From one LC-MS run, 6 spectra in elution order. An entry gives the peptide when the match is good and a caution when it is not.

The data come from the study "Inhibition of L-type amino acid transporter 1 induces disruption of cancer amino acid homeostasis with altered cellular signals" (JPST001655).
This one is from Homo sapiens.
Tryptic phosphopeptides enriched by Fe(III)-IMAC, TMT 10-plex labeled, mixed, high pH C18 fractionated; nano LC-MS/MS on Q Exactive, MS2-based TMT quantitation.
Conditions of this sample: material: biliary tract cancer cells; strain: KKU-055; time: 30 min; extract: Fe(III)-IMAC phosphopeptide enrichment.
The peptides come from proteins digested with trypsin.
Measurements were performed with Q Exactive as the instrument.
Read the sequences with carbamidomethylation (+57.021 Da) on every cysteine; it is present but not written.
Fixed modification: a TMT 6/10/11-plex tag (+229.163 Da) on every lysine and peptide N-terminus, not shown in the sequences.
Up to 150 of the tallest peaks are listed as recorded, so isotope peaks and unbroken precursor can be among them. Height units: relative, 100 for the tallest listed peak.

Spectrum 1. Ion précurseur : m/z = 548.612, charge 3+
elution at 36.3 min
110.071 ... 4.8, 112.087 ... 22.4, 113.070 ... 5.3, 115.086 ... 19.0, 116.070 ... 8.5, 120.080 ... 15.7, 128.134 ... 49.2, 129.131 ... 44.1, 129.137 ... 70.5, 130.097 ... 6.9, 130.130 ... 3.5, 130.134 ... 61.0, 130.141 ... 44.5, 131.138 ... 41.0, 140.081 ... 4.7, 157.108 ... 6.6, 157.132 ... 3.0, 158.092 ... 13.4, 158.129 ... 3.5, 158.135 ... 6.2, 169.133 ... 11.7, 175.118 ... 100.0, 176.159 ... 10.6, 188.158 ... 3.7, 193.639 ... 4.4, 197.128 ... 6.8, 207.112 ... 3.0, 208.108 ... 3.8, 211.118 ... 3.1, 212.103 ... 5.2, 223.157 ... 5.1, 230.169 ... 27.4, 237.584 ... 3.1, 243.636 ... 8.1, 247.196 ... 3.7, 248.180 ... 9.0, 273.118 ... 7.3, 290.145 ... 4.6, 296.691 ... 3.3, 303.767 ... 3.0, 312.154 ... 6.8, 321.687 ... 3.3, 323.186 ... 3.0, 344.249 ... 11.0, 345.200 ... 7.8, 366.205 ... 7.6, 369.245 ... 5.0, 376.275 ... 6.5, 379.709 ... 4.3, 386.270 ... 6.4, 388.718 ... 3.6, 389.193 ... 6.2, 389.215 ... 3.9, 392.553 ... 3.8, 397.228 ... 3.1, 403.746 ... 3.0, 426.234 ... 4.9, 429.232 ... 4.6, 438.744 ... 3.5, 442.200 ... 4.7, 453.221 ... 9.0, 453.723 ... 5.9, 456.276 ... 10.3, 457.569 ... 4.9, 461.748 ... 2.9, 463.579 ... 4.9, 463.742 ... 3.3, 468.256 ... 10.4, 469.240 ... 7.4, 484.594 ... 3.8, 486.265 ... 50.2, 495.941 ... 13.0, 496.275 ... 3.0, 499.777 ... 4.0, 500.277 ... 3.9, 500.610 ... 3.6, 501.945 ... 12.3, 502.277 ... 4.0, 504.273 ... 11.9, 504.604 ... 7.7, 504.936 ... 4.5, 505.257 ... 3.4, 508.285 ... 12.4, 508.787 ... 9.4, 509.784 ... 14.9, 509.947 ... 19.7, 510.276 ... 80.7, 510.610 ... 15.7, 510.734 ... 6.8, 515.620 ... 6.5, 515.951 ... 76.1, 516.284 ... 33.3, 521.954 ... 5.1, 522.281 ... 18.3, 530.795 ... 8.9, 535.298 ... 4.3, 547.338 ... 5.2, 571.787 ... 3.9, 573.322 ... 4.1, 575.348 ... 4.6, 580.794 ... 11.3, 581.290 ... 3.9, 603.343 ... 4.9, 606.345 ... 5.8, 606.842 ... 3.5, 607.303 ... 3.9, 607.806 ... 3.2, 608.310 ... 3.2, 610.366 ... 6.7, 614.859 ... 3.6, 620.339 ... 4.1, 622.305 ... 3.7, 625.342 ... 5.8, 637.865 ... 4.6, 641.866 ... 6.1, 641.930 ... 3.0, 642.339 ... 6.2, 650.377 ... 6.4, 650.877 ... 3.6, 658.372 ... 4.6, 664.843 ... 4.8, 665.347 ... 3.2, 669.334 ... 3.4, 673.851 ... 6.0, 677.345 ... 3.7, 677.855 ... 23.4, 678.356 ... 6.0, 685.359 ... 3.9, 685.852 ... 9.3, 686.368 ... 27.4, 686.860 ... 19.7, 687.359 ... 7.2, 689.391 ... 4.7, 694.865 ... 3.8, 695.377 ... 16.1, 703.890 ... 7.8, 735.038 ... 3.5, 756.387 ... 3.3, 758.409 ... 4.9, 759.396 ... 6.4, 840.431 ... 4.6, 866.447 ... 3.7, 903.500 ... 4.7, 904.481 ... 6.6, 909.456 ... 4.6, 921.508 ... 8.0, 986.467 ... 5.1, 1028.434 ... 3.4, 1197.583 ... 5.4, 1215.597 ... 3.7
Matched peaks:
y1+	175.118
y2+	290.145
y3+	389.215
y4+	486.265
y4++	243.636
y5++	321.687
y7++	429.232
b1+	386.270
b1++	193.639
y1-H2O+	157.108
y1-NH3+	158.092
y2-NH3+	273.118
y4-H2O+	468.256
y4-NH3+	469.240
y5-NH3+	625.342
y7-NH3+	840.431
y8-H3PO4++	463.742
y10-H3PO4++	580.794
b2-NH3+	456.276
b3-NH3+	603.343
b4-H3PO4+	689.391
b4-H3PO4++	345.200
b5-H3PO4++	388.718
b6-H3PO4+	904.481
b7-H3PO4++	530.795
b9-NH3++	669.334
b10-H3PO4++	686.368
parent-H3PO4+++	515.951
internal-PV-CO	169.133
internal-PV	197.128
internal-PVD	312.154
immonium R-NH3	112.087
immonium F	120.080
intact tag	230.169
tag reporter	128.134
tag reporter	129.131
tag reporter	129.137
tag reporter	130.130
tag reporter	130.134
tag reporter	130.141
tag reporter	131.138
parent-H3PO4+++ 13C	516.284
Candidate: RSFS[Phospho]SQRPVDR (0.95)
Matched intensity: 53%; Species: Homo sapiens

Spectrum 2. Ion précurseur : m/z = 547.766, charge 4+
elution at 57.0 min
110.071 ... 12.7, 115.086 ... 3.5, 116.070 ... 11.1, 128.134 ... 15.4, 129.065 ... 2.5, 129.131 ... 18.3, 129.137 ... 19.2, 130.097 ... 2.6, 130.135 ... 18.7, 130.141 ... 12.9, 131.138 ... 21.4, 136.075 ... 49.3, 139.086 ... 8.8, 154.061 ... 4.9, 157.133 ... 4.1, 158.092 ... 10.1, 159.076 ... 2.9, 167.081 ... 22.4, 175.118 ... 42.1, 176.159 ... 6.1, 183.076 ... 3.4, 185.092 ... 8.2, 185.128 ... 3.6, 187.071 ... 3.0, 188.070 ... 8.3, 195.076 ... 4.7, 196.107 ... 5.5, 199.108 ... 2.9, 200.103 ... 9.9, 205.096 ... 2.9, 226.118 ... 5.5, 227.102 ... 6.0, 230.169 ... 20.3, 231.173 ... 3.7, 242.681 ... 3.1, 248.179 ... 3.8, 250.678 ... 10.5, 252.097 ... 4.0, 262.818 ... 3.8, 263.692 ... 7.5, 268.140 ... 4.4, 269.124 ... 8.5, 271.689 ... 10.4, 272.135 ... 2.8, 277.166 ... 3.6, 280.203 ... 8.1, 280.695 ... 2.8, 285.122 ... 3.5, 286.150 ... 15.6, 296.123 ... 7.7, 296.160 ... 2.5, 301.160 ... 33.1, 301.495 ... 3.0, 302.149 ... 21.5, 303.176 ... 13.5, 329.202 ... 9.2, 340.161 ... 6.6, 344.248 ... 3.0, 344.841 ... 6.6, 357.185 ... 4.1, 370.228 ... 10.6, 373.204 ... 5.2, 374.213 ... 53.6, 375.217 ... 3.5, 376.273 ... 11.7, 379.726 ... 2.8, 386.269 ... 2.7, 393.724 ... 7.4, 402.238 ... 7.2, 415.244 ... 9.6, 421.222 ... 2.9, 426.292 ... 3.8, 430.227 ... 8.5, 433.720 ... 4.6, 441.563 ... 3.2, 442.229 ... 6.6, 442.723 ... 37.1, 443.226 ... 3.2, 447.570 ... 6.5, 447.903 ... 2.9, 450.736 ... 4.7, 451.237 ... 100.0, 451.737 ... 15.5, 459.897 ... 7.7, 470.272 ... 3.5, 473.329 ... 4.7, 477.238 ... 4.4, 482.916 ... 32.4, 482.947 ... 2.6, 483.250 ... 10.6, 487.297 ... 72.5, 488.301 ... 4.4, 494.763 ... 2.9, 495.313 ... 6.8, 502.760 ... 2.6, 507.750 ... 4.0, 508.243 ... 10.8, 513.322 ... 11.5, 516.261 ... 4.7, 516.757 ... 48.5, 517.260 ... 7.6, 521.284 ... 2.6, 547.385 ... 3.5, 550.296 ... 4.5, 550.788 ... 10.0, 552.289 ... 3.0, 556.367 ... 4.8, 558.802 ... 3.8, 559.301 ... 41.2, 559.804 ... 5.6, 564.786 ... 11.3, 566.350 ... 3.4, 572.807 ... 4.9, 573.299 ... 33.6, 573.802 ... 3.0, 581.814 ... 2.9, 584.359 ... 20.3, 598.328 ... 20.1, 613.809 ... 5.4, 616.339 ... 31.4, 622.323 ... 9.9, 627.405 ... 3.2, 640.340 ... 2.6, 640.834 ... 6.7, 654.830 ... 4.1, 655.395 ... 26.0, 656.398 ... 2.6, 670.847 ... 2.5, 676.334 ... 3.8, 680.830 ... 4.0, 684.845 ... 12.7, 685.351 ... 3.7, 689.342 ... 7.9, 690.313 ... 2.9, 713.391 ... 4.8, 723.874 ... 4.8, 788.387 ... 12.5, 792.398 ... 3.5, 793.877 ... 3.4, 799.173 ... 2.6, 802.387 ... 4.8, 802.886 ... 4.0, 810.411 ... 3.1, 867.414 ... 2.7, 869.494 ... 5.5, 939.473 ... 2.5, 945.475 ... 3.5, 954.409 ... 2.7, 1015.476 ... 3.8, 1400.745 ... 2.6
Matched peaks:
y1+	175.118
y2+	303.176
y3+	374.213
y4+	487.297
y5+	616.339
y6+	713.391
b1+	386.269
b2++	271.689
b3++	329.202
b4++	393.724
b4+++	262.818
b5++	451.237
b5+++	301.160
b6++	516.757
b6+++	344.841
b7++	573.299
b8++	654.830
y1-NH3+	158.092
y2-NH3+	286.150
y3-NH3+	357.185
y4-NH3+	470.272
y5-H2O+	598.328
y8-H3PO4+	945.475
b5-H2O++	442.229
b5-NH3++	442.723
b6-NH3+	1015.476
b6-H2O++	507.750
b6-NH3++	508.243
b7-NH3++	564.786
b9-H3PO4++	689.342
b11-H3PO4++	802.387
internal-LA-CO	157.133
internal-LA	185.128
internal-PE-CO	199.108
internal-AQ	200.103
internal-PE	227.102
internal-RD	272.135
immonium Y	136.075
intact tag	230.169
tag reporter	128.134
tag reporter	129.131
tag reporter	129.137
tag reporter	130.135
tag reporter	130.141
tag reporter	131.138
intact tag 13C	231.173
b5+++ 13C	301.495
y3+ 13C	375.217
b5-NH3++ 13C	443.226
b5++ 13C	451.737
y4+ 13C	488.301
b6++ 13C	517.260
b7++ 13C	573.802
b11-H3PO4++ 13C	802.886
Candidate: RRDEDMLYS[Phospho]PELAQR (0.99)
Matched intensity: 58%; Species: Homo sapiens

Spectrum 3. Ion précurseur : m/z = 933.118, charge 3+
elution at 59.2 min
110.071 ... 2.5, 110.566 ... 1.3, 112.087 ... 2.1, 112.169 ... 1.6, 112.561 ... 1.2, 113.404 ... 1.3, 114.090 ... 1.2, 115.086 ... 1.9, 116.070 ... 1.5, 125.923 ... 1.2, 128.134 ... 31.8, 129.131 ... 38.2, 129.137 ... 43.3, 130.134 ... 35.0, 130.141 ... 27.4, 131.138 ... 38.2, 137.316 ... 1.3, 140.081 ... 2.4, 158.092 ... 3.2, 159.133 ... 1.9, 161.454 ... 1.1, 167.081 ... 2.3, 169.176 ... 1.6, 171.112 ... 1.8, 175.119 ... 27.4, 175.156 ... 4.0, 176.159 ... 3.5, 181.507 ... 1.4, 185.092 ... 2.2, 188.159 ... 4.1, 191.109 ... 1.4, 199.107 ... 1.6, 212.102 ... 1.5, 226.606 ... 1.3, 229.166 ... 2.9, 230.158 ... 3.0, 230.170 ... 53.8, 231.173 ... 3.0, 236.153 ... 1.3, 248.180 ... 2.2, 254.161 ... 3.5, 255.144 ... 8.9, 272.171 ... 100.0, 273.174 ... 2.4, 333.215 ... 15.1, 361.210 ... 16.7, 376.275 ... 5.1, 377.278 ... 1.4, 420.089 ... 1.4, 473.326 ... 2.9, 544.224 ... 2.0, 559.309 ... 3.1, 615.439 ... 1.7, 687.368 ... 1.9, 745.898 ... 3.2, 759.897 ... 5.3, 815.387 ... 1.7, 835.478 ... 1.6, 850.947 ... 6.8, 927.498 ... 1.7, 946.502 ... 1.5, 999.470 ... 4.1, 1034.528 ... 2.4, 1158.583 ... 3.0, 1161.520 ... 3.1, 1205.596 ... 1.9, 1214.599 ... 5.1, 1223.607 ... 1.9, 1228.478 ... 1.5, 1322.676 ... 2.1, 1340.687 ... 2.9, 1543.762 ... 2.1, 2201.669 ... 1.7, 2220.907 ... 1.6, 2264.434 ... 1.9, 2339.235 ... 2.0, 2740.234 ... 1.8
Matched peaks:
y1+	175.119
y2+	272.171
y7+	815.387
y9+	999.470
b1+	361.210
b3+	559.309
b4+	687.368
b8+	1161.520
b9++	759.897
y1-NH3+	158.092
y2-H2O+	254.161
y2-NH3+	255.144
b11-H3PO4++	850.947
b18-H3PO4++	1214.599
a1+	333.215
internal-PS-H2O	167.081
internal-PT-CO	171.112
internal-PS	185.092
internal-PT	199.107
internal-PTTED	544.224
immonium R-NH3	112.087
intact tag	230.170
tag reporter	128.134
tag reporter	129.131
tag reporter	129.137
tag reporter	130.134
tag reporter	130.141
tag reporter	131.138
intact tag 13C	231.173
y2+ 13C	273.174
Candidate: MPTQSEEEKLS[Phospho]PSPTTEDPR (0.90)
Matched intensity: 84%; Species: Homo sapiens

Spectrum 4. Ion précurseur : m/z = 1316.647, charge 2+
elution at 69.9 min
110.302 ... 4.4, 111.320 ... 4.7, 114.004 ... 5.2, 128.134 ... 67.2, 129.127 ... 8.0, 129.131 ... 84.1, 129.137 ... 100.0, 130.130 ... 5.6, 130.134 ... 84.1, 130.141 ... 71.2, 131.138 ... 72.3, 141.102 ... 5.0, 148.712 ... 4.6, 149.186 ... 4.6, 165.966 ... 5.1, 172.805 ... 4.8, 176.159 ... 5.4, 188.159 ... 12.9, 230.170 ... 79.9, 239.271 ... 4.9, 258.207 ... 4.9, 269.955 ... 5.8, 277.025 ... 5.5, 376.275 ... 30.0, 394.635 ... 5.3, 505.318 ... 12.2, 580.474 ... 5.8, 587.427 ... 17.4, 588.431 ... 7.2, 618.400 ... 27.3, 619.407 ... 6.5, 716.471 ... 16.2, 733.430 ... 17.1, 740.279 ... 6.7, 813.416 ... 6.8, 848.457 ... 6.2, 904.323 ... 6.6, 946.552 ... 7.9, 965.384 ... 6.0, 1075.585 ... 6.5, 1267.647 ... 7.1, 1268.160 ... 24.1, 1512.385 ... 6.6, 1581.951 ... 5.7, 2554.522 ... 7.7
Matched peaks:
y1+	376.275
y2+	505.318
y3+	618.400
y4+	733.430
y5+	848.457
y7+	1075.585
b1+	587.427
b2+	716.471
b4+	946.552
parent-H3PO4++	1267.647
intact tag	230.170
tag reporter	128.134
tag reporter	129.127
tag reporter	129.131
tag reporter	129.137
tag reporter	130.130
tag reporter	130.134
tag reporter	130.141
tag reporter	131.138
b1+ 13C	588.431
y3+ 13C	619.407
Candidate: KETES[Phospho]EAEDNLDDLEK (0.90); else KET[Phospho]ESEAEDNLDDLEK (0.05)
Localization is not certain.
Matched intensity: 82%; Species: Homo sapiens

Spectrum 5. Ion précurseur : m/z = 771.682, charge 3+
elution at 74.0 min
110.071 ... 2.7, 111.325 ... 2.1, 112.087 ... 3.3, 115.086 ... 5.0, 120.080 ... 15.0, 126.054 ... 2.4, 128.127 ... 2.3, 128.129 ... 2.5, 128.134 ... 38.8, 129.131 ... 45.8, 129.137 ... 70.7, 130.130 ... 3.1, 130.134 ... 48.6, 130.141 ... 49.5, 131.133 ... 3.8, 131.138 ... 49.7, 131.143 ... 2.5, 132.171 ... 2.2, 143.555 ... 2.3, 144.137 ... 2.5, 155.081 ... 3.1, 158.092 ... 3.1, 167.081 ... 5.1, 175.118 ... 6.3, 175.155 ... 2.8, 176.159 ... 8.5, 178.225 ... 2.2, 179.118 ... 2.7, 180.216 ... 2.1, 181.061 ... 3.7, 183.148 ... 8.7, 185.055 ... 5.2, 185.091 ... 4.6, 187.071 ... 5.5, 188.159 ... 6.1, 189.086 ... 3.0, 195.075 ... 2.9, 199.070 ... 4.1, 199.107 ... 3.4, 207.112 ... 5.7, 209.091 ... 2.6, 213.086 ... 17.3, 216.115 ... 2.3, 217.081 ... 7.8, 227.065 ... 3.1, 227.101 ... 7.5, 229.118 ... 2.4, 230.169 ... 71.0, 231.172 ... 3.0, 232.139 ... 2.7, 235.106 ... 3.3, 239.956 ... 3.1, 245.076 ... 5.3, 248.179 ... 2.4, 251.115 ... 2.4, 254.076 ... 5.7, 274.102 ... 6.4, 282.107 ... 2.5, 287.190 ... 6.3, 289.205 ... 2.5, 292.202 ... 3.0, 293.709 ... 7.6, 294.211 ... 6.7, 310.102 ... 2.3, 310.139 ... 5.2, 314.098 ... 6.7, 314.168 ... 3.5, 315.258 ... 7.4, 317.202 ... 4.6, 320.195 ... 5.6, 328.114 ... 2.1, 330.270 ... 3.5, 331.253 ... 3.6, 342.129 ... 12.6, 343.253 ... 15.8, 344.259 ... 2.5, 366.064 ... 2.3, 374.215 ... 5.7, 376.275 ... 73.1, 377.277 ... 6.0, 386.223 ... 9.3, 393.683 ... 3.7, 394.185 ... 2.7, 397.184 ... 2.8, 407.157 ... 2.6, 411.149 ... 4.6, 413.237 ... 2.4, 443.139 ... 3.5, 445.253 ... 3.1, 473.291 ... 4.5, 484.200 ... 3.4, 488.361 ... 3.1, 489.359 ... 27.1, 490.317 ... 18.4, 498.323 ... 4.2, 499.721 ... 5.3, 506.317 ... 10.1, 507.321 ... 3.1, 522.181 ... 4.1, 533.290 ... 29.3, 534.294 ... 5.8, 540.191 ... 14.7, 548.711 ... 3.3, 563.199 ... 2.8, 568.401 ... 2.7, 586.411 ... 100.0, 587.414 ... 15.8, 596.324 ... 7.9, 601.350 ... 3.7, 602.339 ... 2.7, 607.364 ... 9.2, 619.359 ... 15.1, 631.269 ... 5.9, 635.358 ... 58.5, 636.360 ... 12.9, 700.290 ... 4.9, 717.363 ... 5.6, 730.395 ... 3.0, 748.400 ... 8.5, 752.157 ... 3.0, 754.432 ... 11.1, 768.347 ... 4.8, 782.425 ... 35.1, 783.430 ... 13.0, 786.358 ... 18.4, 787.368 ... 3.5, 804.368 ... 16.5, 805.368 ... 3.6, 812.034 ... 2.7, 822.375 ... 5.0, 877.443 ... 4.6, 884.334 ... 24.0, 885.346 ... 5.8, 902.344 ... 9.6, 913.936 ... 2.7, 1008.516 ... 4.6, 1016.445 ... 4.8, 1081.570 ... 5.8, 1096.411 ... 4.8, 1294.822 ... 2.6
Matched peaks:
y1+	376.275
y2+	489.359
y3+	586.411
y3++	293.709
b1+	317.202
b2+	484.200
b3+	631.269
y3-H2O+	568.401
b2-H3PO4+	386.223
b3-H3PO4+	533.290
b4-H3PO4+	700.290
b6-H3PO4+	902.344
a1+	289.205
internal-SEG	274.102
internal-DPD	328.114
internal-PDE	342.129
immonium F	120.080
intact tag	230.169
tag reporter	128.127
tag reporter	128.129
tag reporter	128.134
tag reporter	129.131
tag reporter	129.137
tag reporter	130.130
tag reporter	130.134
tag reporter	130.141
tag reporter	131.133
tag reporter	131.138
tag reporter	131.143
intact tag 13C	231.172
y1+ 13C	377.277
b3-H3PO4+ 13C	534.294
y3+ 13C	587.414
Candidate: SS[Phospho]FS[Phospho]SDPDESEGIPLK (0.40); else SS[Phospho]FSSDPDES[Phospho]EGIPLK (0.35); else SS[Phospho]FSS[Phospho]DPDESEGIPLK (0.20)
Localization is not certain.
Species: Homo sapiens

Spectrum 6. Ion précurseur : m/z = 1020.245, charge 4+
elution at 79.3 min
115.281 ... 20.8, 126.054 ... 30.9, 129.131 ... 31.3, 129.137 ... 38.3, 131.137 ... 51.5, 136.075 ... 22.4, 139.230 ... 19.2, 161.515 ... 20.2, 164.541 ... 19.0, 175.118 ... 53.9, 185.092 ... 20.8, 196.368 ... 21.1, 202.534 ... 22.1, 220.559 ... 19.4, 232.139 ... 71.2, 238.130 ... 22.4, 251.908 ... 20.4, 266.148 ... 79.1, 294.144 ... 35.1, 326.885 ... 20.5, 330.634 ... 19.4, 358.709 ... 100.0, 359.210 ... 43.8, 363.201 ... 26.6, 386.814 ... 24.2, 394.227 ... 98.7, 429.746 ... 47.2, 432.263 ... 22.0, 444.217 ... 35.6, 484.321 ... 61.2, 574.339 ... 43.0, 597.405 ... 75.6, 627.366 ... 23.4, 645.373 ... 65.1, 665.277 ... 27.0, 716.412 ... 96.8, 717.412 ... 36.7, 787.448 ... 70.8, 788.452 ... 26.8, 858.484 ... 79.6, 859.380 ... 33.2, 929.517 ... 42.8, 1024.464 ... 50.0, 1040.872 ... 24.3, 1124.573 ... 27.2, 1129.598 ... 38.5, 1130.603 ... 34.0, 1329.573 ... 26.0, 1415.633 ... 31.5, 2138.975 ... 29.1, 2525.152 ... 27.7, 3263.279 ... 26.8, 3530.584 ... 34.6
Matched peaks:
y1+	175.118
y4+	484.321
y5+	597.405
b4+	574.339
b5+	645.373
b6+	716.412
b7+	787.448
b8+	858.484
b9+	929.517
b11+	1129.598
b5-H2O+	627.366
internal-PPA	266.148
internal-PPAP	363.201
internal-PPPEED	665.277
tag reporter	129.131
tag reporter	129.137
tag reporter	131.137
b6+ 13C	717.412
b7+ 13C	788.452
b11+ 13C	1130.603
Candidate: TAATAAAAAAEPPAPPPPPPPEEDPEQDS[Phospho]GPEDLPLVR (0.90)
Matched intensity: 48%; Species: Homo sapiens